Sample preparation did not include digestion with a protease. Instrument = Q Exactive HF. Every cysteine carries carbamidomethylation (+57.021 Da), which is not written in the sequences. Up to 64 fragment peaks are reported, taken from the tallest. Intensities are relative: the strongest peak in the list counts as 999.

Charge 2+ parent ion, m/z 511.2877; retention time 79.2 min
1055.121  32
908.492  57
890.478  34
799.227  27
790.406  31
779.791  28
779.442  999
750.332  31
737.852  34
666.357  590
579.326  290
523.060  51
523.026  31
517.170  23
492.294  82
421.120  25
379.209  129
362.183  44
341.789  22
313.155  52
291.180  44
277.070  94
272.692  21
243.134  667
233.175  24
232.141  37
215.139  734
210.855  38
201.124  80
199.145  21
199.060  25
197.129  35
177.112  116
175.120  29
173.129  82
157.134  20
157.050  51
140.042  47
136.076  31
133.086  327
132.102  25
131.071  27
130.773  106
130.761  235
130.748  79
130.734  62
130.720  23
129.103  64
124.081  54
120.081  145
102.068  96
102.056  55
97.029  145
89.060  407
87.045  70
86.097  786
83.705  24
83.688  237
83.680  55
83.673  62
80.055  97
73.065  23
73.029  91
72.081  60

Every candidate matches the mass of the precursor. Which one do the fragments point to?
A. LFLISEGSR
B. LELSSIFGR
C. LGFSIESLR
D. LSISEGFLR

Select B (LELSSIFGR).

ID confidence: confident, 99%
Ions assigned:
* 86.097 = L/I immonium
* 102.056 = E immonium
* 120.081 = F immonium
* 173.129 = internal LS-CO
* 175.120 = y1
* 201.124 = internal LS
* 215.139 = a2
* 232.141 = y2
* 243.134 = b2
* 362.183 = y3-NH3
* 379.209 = y3
* 492.294 = y4
* 579.326 = y5
* 666.357 = y6
* 779.442 = y7
* 890.478 = y8-H2O
* 908.492 = y8